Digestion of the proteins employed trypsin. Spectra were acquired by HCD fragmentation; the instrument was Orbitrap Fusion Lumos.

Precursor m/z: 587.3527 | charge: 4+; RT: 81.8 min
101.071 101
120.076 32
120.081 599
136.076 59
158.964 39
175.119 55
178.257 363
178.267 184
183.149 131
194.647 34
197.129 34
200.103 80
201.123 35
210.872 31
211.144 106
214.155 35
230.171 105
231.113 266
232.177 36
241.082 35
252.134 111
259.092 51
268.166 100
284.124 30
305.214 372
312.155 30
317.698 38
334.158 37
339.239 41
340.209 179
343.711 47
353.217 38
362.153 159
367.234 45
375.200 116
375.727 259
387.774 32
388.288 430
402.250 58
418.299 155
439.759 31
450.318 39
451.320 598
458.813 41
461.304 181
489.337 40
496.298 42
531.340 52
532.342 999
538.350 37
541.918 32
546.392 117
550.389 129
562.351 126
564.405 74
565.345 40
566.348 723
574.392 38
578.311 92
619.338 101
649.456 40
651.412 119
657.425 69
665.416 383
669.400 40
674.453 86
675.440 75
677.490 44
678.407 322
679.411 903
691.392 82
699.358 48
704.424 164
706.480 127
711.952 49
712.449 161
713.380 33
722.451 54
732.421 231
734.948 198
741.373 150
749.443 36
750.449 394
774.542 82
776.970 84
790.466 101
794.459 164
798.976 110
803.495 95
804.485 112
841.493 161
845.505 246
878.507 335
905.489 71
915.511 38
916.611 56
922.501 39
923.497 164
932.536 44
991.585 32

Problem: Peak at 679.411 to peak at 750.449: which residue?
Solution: The gap amounts to 71.038; the matching residue is alanine (A) at residue mass 71.037.

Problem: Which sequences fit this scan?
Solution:
1) [+304.2071]-LNFAQLK[+304.2071]EEVDK[+304.2071] 0.99

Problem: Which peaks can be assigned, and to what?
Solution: y1 at 451.320, y2 at 566.348, y3 at 665.416, y4 at 794.459, y5 at 923.497, y6 2+ at 678.407, y7 2+ at 734.948, y8 2+ at 798.976, b1 at 418.299, b2 at 532.342, b3 at 679.411, b4 at 750.449, b5 at 878.507, b6 at 991.585, b7 2+ at 712.449, b8 2+ at 776.970, b9 2+ at 841.493, y5-H2O at 905.489, y6-H2O 2+ at 669.400, y8-NH3 2+ at 790.466, a3 at 651.412, a4 at 722.451, int AQ at 200.103, int EE-H2O at 241.082, int EE at 259.092, int LK[+304.2071] at 546.392, int K[+304.2071]E at 562.351, int LK[+304.2071]E-H2O at 657.425, int QLK[+304.2071] at 674.453, int LK[+304.2071]E at 675.440, int K[+304.2071]EE at 691.392, int QLK[+304.2071]E at 803.495, int LK[+304.2071]EE at 804.485, imm(Q) at 101.071, imm(F) at 120.081, cleaved tag at 305.214
Probably co-isolated: [+304.2071]-SGEYPFPLIK[+304.2071], charge 3, m/z 587.02; its peaks: y2 at 564.405, b3 at 578.311, y3 at 677.490, b4 at 741.373, y4 at 774.542